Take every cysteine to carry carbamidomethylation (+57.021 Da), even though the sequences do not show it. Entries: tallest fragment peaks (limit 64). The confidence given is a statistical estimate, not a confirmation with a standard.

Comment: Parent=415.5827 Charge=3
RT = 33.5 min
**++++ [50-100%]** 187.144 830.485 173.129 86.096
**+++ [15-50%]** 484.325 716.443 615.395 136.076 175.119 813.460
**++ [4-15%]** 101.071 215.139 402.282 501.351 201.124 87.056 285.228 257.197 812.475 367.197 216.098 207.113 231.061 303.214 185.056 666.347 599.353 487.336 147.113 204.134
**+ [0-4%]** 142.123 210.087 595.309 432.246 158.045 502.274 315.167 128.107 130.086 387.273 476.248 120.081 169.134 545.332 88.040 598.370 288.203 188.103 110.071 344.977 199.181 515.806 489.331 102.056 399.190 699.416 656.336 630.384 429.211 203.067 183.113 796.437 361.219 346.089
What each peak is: L/I immonium = 86.096, N immonium = 87.056, int. LS-CO = 173.129, y1 = 175.119, int. LS-H2O = 183.113, a2 = 187.144, int. NT-CO = 188.103, int. LS = 201.124, b2 = 215.139, int. NT = 216.098, y2 = 303.214, int. SIN = 315.167, y3 = 402.282, int. NTNV = 429.211, y4-NH3 = 484.325, y4 = 501.351, y9(2+) = 515.806, y5-NH3 = 598.370, y5 = 615.395, y6-NH3 = 699.416, y6 = 716.443, y7-H2O = 812.475, y7-NH3 = 813.460, y7 = 830.485
Candidate peptides:
#1 TLSINTNVVKR (99%)
Modifications: none
Chemical formula: C53H97N17O17
Theoretical neutral mass: 1243.7248 Da
Matched intensity: 74%
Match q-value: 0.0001
Protein match: Tubulin-specific chaperone A (A0A3Q0KCZ4)
Location: 8-18
Residues whose order the peaks leave open: T1-L2, S3-I4

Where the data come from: Sample source (organism): Schistosoma mansoni. The sample: material: esophageal fragment; time: adult, 45 days after mouse infection. The peptides come from proteins digested with trypsin.